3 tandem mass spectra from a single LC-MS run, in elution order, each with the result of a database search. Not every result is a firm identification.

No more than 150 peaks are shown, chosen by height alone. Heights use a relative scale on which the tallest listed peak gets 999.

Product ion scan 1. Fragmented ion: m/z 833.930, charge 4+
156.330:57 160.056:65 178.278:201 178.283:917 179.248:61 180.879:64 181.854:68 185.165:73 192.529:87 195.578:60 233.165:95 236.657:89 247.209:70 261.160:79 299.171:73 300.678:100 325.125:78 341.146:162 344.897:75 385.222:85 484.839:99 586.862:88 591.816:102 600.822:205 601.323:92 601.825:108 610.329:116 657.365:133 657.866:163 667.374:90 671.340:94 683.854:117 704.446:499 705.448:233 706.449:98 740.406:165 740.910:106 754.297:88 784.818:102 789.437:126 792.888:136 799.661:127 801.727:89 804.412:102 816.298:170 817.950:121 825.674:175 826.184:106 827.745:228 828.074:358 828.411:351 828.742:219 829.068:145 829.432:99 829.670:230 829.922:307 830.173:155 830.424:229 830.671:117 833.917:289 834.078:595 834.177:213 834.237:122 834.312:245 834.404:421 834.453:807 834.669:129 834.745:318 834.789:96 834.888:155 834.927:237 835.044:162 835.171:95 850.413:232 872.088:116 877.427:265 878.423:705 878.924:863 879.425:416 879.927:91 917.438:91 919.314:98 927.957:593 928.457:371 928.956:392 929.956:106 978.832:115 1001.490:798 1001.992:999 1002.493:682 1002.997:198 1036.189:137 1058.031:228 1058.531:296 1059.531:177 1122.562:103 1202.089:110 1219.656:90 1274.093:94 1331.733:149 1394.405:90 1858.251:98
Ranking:
1) ILQHLVPENSSLFVGNSMPIRDVDTFFEK 0.90
Mods: none | Source protein: 2-succinyl-5-enolpyruvyl-6-hydroxy-3-cyclohexene-1-carboxylate synthase (menD, P23970) | Position in protein: 389-417 | Taxon: Bacillus subtilis
Assigned peaks: 233.165 is int(LF-CO) | 261.160 is int(LF) | 341.146 is int(PEN) | 385.222 is int(IRD) | 600.822 is b11-H2O++ | 601.323 is b11-H2O++ isotope | 601.825 is b11-H2O++ 2nd isotope | 657.365 is b12-H2O++ | 657.866 is b12-H2O++ isotope | 671.340 is y5+ | 683.854 is y11++ | 704.446 is b6+ | 705.448 is b6+ isotope | 706.449 is b6+ 2nd isotope | 789.437 is b14++ | 792.888 is y13++ | 801.727 is y21+++ | 817.950 is b15++ | 829.432 is parent-H2O++++ | 829.670 is parent-NH3++++ | 829.922 is parent-NH3++++ isotope | 830.173 is parent-NH3++++ 2nd isotope | 830.424 is parent-NH3++++ 3rd isotope | 878.423 is y15++ | 878.924 is y15++ isotope | 879.425 is y15++ 2nd isotope | 879.927 is y15++ 3rd isotope | 927.957 is y16++ | 928.457 is y16++ isotope | 928.956 is y16++ 2nd isotope | 1001.490 is y17++ | 1001.992 is y17++ isotope | 1002.493 is y17++ 2nd isotope | 1002.997 is y17++ 3rd isotope | 1036.189 is y27+++ | 1058.031 is y18++ | 1058.531 is y18++ isotope | 1202.089 is y21++ | 1331.733 is b12+

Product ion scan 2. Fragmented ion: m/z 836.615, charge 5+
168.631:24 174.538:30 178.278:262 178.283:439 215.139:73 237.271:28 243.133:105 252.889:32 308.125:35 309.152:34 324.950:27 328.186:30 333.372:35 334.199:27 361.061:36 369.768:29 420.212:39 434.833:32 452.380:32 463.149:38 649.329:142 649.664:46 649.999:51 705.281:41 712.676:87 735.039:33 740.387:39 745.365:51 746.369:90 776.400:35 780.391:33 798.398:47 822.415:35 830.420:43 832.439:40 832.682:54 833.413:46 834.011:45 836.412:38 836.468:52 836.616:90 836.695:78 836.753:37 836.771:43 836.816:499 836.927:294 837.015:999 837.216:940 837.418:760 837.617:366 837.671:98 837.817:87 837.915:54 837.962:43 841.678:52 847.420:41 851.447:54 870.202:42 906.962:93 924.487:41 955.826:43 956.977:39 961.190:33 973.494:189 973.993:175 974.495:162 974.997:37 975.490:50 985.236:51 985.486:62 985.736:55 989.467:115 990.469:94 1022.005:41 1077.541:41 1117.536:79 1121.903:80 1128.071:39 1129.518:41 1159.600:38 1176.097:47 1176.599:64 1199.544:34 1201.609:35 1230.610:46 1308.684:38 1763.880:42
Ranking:
1) LEDAEM[Oxidation]ITDDIFGLHIPAHVPGVPDHILQPENTWTNK 0.60
2) something else 0.40
Assigned peaks: 215.139 is a2+ | 243.133 is b2+ | 463.149 is int(DAEM[Oxidation]) | 649.329 is y5+ | 705.281 is b6+ | 745.365 is b20+++ | 798.398 is y13++ | 836.616 is parent^5 | 973.494 is y17++ | 973.993 is y17++ isotope | 974.495 is y17++ 2nd isotope | 974.997 is y17++ 3rd isotope | 989.467 is y8+ | 990.469 is y8+ isotope | 1117.536 is y9+ | 1230.610 is y10+

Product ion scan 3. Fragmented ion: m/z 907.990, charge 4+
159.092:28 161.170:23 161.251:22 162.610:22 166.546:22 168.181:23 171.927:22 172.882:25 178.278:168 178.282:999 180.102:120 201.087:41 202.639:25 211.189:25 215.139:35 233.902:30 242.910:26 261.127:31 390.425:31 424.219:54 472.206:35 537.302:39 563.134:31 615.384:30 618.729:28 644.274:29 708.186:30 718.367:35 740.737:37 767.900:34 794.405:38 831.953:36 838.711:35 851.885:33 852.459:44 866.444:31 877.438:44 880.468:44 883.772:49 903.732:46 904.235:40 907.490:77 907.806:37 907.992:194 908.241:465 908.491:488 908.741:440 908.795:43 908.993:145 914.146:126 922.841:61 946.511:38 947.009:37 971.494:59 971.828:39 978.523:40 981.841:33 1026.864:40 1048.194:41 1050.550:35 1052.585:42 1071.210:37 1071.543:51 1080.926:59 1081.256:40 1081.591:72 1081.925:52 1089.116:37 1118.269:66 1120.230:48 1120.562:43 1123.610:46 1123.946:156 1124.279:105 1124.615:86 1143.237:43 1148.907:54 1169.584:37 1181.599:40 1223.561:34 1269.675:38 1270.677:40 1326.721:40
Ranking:
1) LM[Oxidation]QSGEIINLILRDEAIHGVYVGLLAQEIYNK 0.90
Mods: oxidation on M2 | Source protein: Ribonucleoside-diphosphate reductase subunit beta (nrdF, P50621) | Position in protein: 184-215 | Taxon: Bacillus subtilis
Assigned peaks: 261.127 is b2+ | 424.219 is y3+ | 537.302 is y4+ | 644.274 is b6-H2O+ | 794.405 is y6+ | 852.459 is y15++ | 903.732 is parent-NH3++++ | 907.992 is parent++++ | 908.241 is parent++++ isotope | 908.491 is parent++++ 2nd isotope | 908.741 is parent++++ 3rd isotope | 978.523 is y8+ | 1080.926 is y29+++ | 1081.256 is y29+++ isotope | 1081.591 is y29+++ 2nd isotope | 1081.925 is y29+++ 3rd isotope | 1123.610 is b30+++ | 1123.946 is b30+++ isotope | 1124.279 is b30+++ 2nd isotope | 1124.615 is b30+++ 3rd isotope | 1269.675 is b23++

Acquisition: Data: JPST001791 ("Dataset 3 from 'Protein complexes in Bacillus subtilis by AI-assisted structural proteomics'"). The sample analysed here came from Bacillus subtilis subsp. subtilis str. 168. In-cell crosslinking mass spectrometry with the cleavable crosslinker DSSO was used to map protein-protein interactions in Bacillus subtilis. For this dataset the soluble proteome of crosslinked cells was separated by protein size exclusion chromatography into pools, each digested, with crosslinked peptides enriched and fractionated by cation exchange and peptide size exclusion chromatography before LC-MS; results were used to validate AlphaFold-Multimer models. Cells crosslinked in suspension with DSSO, lysed; soluble proteome fractionated by protein SEC into pools; tryptic digestion; crosslinked peptides enriched by SCX and separated by peptide SEC; Orbitrap Fusion Lumos or Q Exactive HF LC-MS/MS. Recorded for this sample: strain: 168; material: cells, soluble proteome; treatment: in-cell crosslinking with DSSO; extract: crosslinked peptides enriched by cation exchange and size exclusion chromatography. The protease here was trypsin. Run on Orbitrap Fusion Lumos.